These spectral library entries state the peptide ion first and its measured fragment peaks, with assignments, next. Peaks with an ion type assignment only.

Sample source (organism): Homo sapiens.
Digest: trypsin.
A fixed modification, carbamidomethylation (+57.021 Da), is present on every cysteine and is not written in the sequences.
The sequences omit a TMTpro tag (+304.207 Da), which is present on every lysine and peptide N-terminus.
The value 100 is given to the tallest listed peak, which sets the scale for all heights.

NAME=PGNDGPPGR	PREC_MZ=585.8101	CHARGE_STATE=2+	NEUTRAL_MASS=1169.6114
mz = 175.118; h = 17; assignment = y1
mz = 305.213; h = 9; assignment = intact tag
mz = 309.155; h = 3; assignment = internal GPPG
mz = 312.165; h = 5; assignment = y3-NH3
mz = 384.150; h = 3; assignment = internal NDGP
mz = 409.218; h = 7; assignment = y4-NH3
mz = 426.245; h = 9; assignment = y4
mz = 459.287; h = 3; assignment = b2
mz = 466.240; h = 7; assignment = y5-NH3
mz = 483.266; h = 100; assignment = y5
mz = 573.331; h = 4; assignment = b3
mz = 688.357; h = 12; assignment = b4
mz = 745.378; h = 17; assignment = b5
ID confidence: 98%